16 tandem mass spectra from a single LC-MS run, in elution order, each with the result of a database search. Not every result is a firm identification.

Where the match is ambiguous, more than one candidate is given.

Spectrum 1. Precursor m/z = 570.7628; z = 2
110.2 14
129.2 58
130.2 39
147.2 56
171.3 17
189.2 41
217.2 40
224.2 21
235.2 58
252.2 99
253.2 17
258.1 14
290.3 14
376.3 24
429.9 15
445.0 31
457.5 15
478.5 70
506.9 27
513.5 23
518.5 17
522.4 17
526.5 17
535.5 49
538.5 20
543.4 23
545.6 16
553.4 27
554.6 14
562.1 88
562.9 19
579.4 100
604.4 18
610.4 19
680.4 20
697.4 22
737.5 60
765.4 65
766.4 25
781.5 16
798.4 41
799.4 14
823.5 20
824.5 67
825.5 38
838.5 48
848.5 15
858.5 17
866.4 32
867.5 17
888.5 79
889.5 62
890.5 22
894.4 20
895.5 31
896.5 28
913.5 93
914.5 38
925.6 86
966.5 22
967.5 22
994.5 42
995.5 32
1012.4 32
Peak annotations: 147.2 -> y1 +K | 376.3 -> y3 +TQ | 610.4 -> y5 +PD(+21.98) | 697.4 -> y6 +S | 798.4 -> y7 +T | 913.5 -> y8 +D | 457.5 -> y8^2+ | 1012.4 -> y9 +V | 506.9 -> y9^2+ | 535.5 -> y10^2+ +G | 765.4 -> b8 | 866.4 -> b9 +T | 994.5 -> b10 +Q | 848.5 -> b9-H2O | 966.5 -> a10 | 129.2 -> b2 or y1-H2O | 562.1 -> prec-H2O^2+ | 766.4 -> b8 isotope | 799.4 -> y7 isotope | 867.5 -> b9 isotope | 914.5 -> y8 isotope | 995.5 -> b10 isotope
Assignment: AGVDTSPDTQK, carrying a sodium ion in place of a proton (+21.982 Da) at an undetermined site (90%)

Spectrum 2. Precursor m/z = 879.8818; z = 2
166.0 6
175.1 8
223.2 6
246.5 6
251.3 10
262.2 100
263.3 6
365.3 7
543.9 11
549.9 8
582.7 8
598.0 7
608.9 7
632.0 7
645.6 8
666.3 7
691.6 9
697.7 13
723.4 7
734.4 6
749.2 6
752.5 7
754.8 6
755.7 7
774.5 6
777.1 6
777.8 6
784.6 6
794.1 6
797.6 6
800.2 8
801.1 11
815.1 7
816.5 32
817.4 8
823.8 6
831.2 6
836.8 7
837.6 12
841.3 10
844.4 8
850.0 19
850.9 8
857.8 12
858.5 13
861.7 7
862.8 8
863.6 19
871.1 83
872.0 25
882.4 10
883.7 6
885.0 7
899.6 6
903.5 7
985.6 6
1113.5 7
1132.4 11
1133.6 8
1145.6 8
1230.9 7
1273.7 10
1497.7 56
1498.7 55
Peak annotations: 175.1 -> y1 +R | 262.2 -> y2 +S | 985.6 -> y9 | 754.8 -> y13^2+ | 251.3 -> b2 +LH | 774.5 -> b6 | 903.5 -> b7 +E | 1132.4 -> b10 +TAG | 1497.7 -> b13 +SYD | 666.3 -> y6-H2O | 223.2 -> a2 | 871.1 -> prec-H2O^2+ | 1133.6 -> b10 isotope | 1498.7 -> b13 isotope
Assignment: LHDEKEETAGSYDSR, carrying a sodium ion in place of a proton (+21.982 Da) at an undetermined site (90%)

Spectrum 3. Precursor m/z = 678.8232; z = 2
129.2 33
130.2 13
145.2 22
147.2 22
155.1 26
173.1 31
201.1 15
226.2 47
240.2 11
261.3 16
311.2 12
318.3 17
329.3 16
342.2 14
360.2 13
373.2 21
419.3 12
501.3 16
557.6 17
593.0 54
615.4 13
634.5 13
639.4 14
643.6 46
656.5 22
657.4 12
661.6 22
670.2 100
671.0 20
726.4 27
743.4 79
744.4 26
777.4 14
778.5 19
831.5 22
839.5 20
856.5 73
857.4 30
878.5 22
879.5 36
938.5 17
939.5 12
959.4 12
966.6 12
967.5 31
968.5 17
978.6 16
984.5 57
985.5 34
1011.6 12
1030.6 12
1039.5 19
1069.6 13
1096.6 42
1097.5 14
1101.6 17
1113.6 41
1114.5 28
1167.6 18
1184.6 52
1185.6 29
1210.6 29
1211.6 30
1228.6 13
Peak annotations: no ion series assigned
Assignment: no confident match

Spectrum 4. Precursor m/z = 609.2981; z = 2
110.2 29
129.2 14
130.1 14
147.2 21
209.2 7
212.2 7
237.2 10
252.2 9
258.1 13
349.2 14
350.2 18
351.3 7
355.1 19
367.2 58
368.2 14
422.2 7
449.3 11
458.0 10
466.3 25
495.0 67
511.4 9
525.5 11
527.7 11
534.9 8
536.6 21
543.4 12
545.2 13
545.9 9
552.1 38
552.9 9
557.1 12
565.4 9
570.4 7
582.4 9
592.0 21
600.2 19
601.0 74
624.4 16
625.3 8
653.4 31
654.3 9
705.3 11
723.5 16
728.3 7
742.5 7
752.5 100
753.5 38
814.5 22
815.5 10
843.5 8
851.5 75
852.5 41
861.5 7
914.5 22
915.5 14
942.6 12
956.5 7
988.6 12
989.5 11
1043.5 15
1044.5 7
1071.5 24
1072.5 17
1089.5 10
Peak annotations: no ion series assigned
Assignment: unknown

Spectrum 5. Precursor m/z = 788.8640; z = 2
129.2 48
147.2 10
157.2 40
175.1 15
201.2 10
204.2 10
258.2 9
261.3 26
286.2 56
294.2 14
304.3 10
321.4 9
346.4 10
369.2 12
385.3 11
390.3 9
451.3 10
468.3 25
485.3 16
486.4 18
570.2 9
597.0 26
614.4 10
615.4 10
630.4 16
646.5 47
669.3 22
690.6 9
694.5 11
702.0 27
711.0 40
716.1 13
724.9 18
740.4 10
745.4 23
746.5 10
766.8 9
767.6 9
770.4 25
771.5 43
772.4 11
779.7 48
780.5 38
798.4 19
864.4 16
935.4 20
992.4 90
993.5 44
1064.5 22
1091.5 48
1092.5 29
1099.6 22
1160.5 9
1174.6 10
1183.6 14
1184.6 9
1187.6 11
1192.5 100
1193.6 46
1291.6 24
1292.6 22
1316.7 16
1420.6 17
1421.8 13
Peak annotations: 147.2 -> y1 +K | 204.2 -> y2 +G | 261.3 -> y3 +G | 390.3 -> y4 +E | 669.3 -> y6 +QE(+21.98) | 798.4 -> y7 +E | 935.4 -> y8 +H | 992.4 -> y9 +G | 1091.5 -> y10 +V | 1192.5 -> y11 +T | 597.0 -> y11^2+ | 1291.6 -> y12 +V | 646.5 -> y12^2+ | 1420.6 -> y13 +E | 711.0 -> y13^2+ | 157.2 -> b2 +GV | 286.2 -> b3 +E | 385.3 -> b4 +V | 486.4 -> b5 +T | 1187.6 -> b11 | 1316.7 -> b12 +E | 1174.6 -> y11-H2O | 702.0 -> y13-H2O^2+ | 468.3 -> b5-H2O | 129.2 -> a2 | 258.2 -> a3 | 614.4 -> a7 | 779.7 -> prec-H2O^2+ | 993.5 -> y9 isotope | 1092.5 -> y10 isotope | 1193.6 -> y11 isotope | 1292.6 -> y12 isotope | 1421.8 -> y13 isotope
Assignment: GVEVTVGHEQEEGGK plus a sodium ion in place of a proton (+21.982 Da), site not determined (90%)

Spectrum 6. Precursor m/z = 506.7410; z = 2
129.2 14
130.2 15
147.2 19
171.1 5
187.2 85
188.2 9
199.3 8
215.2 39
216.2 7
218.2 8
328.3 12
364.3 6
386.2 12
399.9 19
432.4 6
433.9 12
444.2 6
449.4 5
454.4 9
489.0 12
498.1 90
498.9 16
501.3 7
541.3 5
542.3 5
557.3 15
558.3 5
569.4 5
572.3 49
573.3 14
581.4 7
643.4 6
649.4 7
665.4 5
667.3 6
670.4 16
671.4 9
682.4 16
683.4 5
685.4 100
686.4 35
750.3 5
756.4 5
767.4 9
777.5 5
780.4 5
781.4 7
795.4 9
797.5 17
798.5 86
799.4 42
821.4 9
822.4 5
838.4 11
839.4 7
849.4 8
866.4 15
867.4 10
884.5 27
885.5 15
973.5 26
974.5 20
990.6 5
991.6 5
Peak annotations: 147.2 -> y1 +K | 364.3 -> y3 +C(+57.02)G | 501.3 -> y4 +D(+21.98) | 572.3 -> y5 +A | 685.4 -> y6 +I | 798.5 -> y7 +I | 399.9 -> y7^2+ | 449.4 -> y8^2+ +V | 215.2 -> b2 +DV | 328.3 -> b3 +I | 649.4 -> b6 +IAD(+21.98) | 866.4 -> b8 +C(+57.02)G | 129.2 -> y1-H2O | 130.2 -> y1-NH3 | 667.3 -> y6-H2O | 780.4 -> y7-H2O | 849.4 -> b8-NH3 | 187.2 -> a2 | 838.4 -> a8 | 498.1 -> prec-H2O^2+ | 573.3 -> y5 isotope | 686.4 -> y6 isotope | 799.4 -> y7 isotope | 867.4 -> b8 isotope
Assignment: DVIIADC(+57.02)GK plus a sodium ion in place of a proton (+21.982 Da), site not determined (90%)

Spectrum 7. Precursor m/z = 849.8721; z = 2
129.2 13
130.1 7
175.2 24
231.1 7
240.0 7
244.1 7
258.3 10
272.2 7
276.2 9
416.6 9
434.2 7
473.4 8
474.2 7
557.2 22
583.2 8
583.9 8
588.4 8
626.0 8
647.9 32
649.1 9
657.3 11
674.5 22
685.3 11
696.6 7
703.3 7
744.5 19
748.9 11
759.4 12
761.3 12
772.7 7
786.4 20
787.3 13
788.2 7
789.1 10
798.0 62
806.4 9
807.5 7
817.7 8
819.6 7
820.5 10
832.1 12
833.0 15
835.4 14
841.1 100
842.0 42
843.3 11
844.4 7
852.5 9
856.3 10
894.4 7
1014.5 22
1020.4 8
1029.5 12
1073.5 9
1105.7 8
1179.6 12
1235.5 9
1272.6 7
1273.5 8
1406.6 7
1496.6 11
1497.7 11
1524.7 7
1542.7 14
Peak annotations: 175.2 -> y1 +R | 583.2 -> y5 | 1014.5 -> y9 | 1272.6 -> y11 +EE | 276.2 -> b2 +KF | 685.3 -> b5 +E(+21.98)EE | 856.3 -> b7 +GN | 1524.7 -> b13 | 1406.6 -> y12-NH3 | 703.3 -> y12-H2O^2+ | 258.3 -> b2-H2O | 657.3 -> a5 | 1496.6 -> a13 | 841.1 -> prec-H2O^2+
Assignment: KFEEEGNPYYSSAR + a sodium ion in place of a proton (+21.982 Da) (site open) (40%)

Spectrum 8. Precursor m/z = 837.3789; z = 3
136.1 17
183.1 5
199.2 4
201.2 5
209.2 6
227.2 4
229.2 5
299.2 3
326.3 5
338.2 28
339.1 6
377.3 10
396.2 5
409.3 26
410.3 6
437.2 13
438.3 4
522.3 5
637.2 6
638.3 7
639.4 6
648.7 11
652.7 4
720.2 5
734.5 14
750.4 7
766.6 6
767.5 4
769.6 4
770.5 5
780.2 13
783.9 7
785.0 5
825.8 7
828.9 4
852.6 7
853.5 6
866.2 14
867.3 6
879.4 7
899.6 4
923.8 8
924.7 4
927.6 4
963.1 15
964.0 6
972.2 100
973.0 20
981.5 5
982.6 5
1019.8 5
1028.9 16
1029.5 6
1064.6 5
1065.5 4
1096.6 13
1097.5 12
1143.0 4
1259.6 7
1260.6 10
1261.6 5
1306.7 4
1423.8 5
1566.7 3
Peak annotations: 377.3 -> y3 +TEK | 1064.6 -> y8 | 1306.7 -> y10 +LE | 866.2 -> y14^2+ | 923.8 -> y15^2+ +D | 972.2 -> y16^2+ +P | 648.7 -> y16^3+ | 1028.9 -> y17^2+ +I | 227.2 -> b2 +EP | 750.4 -> y6-NH3 | 963.1 -> y16-H2O^2+ | 209.2 -> b2-H2O | 338.2 -> b3-H2O | 437.2 -> b4-H2O | 199.2 -> a2 | 780.2 -> y12^2+ or b7 | 136.1 -> imm Y | 438.3 -> b4-H2O isotope | 1065.5 -> y8 isotope
Assignment: EPEVIPDGDHDLEHC(+57.02)QYVTEK (99%)

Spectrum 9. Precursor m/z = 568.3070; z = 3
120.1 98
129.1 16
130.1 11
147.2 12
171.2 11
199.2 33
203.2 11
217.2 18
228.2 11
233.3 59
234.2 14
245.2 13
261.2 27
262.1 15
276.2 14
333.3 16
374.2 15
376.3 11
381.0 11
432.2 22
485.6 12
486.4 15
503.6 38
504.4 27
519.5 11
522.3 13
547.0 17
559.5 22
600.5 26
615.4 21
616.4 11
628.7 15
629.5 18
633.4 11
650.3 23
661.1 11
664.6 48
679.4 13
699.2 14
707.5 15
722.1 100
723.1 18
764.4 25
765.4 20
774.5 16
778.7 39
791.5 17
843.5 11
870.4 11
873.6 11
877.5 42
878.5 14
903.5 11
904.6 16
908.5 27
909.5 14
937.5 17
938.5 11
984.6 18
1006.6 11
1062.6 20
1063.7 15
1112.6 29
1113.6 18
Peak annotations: 333.3 -> y3 +ASR | 432.2 -> y4 +V | 650.3 -> y6 +FA | 764.4 -> y7 +N | 877.5 -> y8 +L | 1062.6 -> y9 +K(+57.02) | 600.5 -> y10^2+ +H | 664.6 -> y12^2+ +AG | 722.1 -> y13^2+ +D | 778.7 -> y14^2+ +L | 261.2 -> b2 +FL | 376.3 -> b3 +D | 633.4 -> y6-NH3 | 233.3 -> a2 | 120.1 -> imm F | 878.5 -> y8 isotope | 1063.7 -> y9 isotope
Assignment: FLDAGHK(+57.02)LNFAVASR (70%)

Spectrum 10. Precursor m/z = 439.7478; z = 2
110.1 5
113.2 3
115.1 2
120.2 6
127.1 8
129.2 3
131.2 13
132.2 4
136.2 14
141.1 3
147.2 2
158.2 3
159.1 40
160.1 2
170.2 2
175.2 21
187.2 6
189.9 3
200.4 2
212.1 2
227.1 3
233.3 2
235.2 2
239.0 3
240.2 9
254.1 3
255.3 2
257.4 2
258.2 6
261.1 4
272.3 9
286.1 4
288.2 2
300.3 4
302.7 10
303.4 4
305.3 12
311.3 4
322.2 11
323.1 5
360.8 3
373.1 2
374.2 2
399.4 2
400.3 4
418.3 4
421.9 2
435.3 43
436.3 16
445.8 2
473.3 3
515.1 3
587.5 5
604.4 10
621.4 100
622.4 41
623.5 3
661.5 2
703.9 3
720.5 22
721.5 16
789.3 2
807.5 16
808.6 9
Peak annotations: 175.2 -> y1 +R | 322.2 -> y2 +F | 435.3 -> y3 +L | 621.4 -> y4 +W | 720.5 -> y5 +V | 807.5 -> y6 +S | 258.2 -> b3 +ASV | 158.2 -> y1-NH3 | 305.3 -> y2-NH3 | 418.3 -> y3-NH3 | 604.4 -> y4-NH3 | 141.1 -> b2-H2O | 240.2 -> b3-H2O | 131.2 -> a2 | 120.2 -> imm F | 436.3 -> y3 isotope | 622.4 -> y4 isotope | 808.6 -> y6 isotope
Assignment: ASVWLFR (99%)

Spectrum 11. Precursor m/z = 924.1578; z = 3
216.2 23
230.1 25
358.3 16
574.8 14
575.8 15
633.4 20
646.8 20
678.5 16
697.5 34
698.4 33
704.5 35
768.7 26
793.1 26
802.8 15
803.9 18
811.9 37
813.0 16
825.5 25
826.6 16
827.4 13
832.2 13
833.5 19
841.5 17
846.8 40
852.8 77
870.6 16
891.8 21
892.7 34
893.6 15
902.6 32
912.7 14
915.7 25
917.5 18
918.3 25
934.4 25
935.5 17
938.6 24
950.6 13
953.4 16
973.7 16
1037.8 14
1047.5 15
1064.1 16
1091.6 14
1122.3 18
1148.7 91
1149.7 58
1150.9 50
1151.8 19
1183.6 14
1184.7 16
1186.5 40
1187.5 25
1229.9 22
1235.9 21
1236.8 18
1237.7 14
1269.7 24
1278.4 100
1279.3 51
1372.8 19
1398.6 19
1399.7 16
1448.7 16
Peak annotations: 697.5 -> y7 | 825.5 -> y8 +Q | 938.6 -> y9 +L | 1148.7 -> y11 +PL | 1235.9 -> y12 +S | 1372.8 -> y13 +H | 803.9 -> y15^2+ +PD(+21.98) | 953.4 -> y18^2+ +NAL | 1122.3 -> y21^2+ +PQL | 1186.5 -> y23^2+ +AG | 1229.9 -> y24^2+ +S | 1278.4 -> y25^2+ +P | 852.8 -> y25^3+ | 216.2 -> b2 +SQ | 1398.6 -> b14 | 768.7 -> b15^2+ +H | 811.9 -> b16^2+ +S | 973.7 -> b19^2+ +PLL | 1037.8 -> b20^2+ +Q | 918.3 -> prec-H2O^3+ | 826.6 -> y8 isotope | 1149.7 -> y11 isotope | 1236.8 -> y12 isotope | 1399.7 -> b14 isotope
Assignment: SQPSAGPQLNALPDHSPLLQPGLAALR plus a sodium ion in place of a proton (+21.982 Da), site not determined (90%)

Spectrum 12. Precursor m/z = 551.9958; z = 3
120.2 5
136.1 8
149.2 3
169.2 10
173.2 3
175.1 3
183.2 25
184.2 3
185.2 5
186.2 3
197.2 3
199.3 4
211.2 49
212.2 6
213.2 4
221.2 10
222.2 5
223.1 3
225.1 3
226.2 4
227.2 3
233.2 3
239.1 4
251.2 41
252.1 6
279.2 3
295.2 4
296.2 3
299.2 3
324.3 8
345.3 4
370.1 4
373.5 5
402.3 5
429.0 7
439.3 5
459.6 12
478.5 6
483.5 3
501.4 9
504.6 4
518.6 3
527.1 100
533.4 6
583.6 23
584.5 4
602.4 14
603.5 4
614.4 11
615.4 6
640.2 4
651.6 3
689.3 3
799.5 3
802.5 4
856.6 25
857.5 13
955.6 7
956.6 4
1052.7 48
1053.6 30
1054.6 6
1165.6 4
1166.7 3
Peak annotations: 175.1 -> y1 +R | 402.3 -> y3 +LN | 501.4 -> y4 +V | 614.4 -> y5 +L | 799.5 -> y6 +K(+57.02) | 856.6 -> y7 +G | 955.6 -> y8 +V | 478.5 -> y8^2+ | 1052.7 -> y9 +P | 527.1 -> y9^2+ | 583.6 -> y10^2+ +I | 640.2 -> y11^2+ +L | 459.6 -> y12^3+ +P | 279.2 -> b2 +DY | 602.4 -> b5 +PLI | 251.2 -> a2 | 136.1 -> imm Y | 603.5 -> b5 isotope | 615.4 -> y5 isotope | 857.5 -> y7 isotope | 956.6 -> y8 isotope | 1053.6 -> y9 isotope
Assignment: DYPLIPVGK(+57.02)LVLNR (90%)

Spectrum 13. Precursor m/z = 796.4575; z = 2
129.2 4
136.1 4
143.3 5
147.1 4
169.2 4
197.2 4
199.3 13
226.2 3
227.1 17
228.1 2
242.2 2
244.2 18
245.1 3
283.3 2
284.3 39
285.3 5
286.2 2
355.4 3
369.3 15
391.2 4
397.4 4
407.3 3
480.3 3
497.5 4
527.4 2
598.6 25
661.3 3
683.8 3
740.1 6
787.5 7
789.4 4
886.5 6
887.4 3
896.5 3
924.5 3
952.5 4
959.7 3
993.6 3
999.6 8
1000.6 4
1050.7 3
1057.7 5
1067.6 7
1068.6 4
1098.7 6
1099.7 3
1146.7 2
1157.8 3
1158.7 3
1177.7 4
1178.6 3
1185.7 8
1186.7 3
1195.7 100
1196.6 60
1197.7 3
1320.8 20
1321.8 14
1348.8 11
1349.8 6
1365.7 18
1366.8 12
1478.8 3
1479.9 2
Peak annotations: 147.1 -> y1 +K | 244.2 -> y2 +P | 407.3 -> y3 +Y | 787.5 -> y6 +TE(+21.98)Q | 886.5 -> y7 +V | 999.6 -> y8 +I | 1098.7 -> y9 +V | 1195.7 -> y10 +P | 598.6 -> y10^2+ | 1365.7 -> y12 +GI | 1478.8 -> y13 +L | 740.1 -> y13^2+ | 284.3 -> b3 +ILG | 397.4 -> b4 +I | 1057.7 -> b10 | 1185.7 -> b11 +Q | 1348.8 -> b12 +Y | 129.2 -> y1-H2O | 226.2 -> y2-H2O | 1177.7 -> y10-H2O | 199.3 -> a2 | 369.3 -> a4 | 1157.8 -> a11 | 1320.8 -> a12 | 227.1 -> b2 or y2-NH3 | 136.1 -> imm Y | 887.4 -> y7 isotope | 1000.6 -> y8 isotope | 1099.7 -> y9 isotope | 1186.7 -> b11 isotope | 1196.6 -> y10 isotope | 1349.8 -> b12 isotope | 1366.8 -> y12 isotope | 1479.9 -> y13 isotope
Assignment: ILGIPVIVTEQYPK with a sodium ion in place of a proton (+21.982 Da) (unlocalised) (90%)

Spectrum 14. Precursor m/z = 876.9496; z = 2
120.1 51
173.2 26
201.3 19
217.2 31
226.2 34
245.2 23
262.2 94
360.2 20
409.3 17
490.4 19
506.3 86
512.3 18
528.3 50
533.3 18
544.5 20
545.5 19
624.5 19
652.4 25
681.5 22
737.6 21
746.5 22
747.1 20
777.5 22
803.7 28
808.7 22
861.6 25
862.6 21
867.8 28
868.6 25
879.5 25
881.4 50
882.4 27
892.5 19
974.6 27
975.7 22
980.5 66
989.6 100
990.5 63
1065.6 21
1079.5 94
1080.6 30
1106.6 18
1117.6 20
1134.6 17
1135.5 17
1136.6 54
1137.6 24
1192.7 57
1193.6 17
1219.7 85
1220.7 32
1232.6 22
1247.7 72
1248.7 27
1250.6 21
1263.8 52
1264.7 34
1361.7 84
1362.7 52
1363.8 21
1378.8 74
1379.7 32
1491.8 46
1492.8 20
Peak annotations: no ion series assigned
Assignment: unidentified

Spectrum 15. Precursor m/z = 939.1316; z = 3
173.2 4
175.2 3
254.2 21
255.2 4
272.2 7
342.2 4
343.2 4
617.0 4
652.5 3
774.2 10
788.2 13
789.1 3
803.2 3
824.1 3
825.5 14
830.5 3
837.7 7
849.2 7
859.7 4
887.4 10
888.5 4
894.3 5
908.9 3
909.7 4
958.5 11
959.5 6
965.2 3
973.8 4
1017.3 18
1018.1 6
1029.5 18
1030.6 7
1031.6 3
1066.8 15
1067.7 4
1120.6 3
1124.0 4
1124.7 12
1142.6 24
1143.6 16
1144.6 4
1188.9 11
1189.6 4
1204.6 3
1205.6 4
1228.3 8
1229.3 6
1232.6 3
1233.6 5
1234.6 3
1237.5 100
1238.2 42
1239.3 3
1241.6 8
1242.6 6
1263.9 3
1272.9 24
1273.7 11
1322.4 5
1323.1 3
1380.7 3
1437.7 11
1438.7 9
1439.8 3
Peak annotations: 175.2 -> y1 +R | 830.5 -> y7 | 887.4 -> y8 +G | 958.5 -> y9 +A | 1029.5 -> y10 +A | 1142.6 -> y11 +L | 1241.6 -> y12 +V | 973.8 -> y18^2+ | 1017.3 -> y19^2+ +S | 1066.8 -> y20^2+ +V | 1124.0 -> y21^2+ +D | 1188.9 -> y22^2+ +E | 1237.5 -> y23^2+ +P | 825.5 -> y23^3+ | 1272.9 -> y24^2+ +A | 1322.4 -> y25^2+ +V | 173.2 -> b2 +AT | 272.2 -> b3 +V | 343.2 -> b4 +A | 1120.6 -> b11 | 1233.6 -> b12 +I | 1380.7 -> b13 +F | 1437.7 -> b14 +G | 788.2 -> b15^2+ +H | 1228.3 -> y23-H2O^2+ | 254.2 -> b3-H2O | 888.5 -> y8 isotope | 959.5 -> y9 isotope | 1030.6 -> y10 isotope | 1143.6 -> y11 isotope | 1234.6 -> b12 isotope | 1242.6 -> y12 isotope | 1438.7 -> b14 isotope
Assignment: ATVAPEDVSEVIFGHVLAAGC(+57.02)GQNPVR plus a sodium ion in place of a proton (+21.982 Da), site not determined (90%)

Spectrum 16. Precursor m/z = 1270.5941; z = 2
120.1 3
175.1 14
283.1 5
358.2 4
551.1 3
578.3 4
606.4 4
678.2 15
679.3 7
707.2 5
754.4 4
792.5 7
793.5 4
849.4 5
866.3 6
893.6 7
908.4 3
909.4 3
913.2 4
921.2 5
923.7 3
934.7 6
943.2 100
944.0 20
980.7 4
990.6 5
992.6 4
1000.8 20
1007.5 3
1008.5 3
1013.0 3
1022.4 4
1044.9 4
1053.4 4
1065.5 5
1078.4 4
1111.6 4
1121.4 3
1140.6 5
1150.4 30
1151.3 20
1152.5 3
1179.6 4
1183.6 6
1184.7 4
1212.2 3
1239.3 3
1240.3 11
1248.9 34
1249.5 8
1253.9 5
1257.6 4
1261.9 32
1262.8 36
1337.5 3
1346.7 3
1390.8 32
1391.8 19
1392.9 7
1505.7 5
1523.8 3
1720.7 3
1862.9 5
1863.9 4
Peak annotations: 175.1 -> y1 +R | 792.5 -> y6 | 893.6 -> y7 +T | 1390.8 -> y12 | 1505.7 -> y13 +D | 1862.9 -> y16 +GNW | 1000.8 -> y17^2+ +D(+21.98) | 678.2 -> b5 | 849.4 -> b7 +GN | 1150.4 -> b9 +WD | 990.6 -> y8-NH3 | 283.1 -> a2 | 707.2 -> a6 | 1720.7 -> a15 | 1261.9 -> prec-H2O^2+ | 679.3 -> b5 isotope | 793.5 -> y6 isotope | 1151.3 -> b9 isotope | 1391.8 -> y12 isotope | 1863.9 -> y16 isotope
Assignment: FYTEDGNWDLVGNNTPIFFIR and a sodium ion in place of a proton (+21.982 Da), position not fixed by the fragments (90%)

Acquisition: Taxon: Homo sapiens. Digestion of the proteins employed trypsin. For these measurements the instrument was Orbitrap Fusion and fragmentation was done by HCD. Fragment tolerance: 0.5 m/z.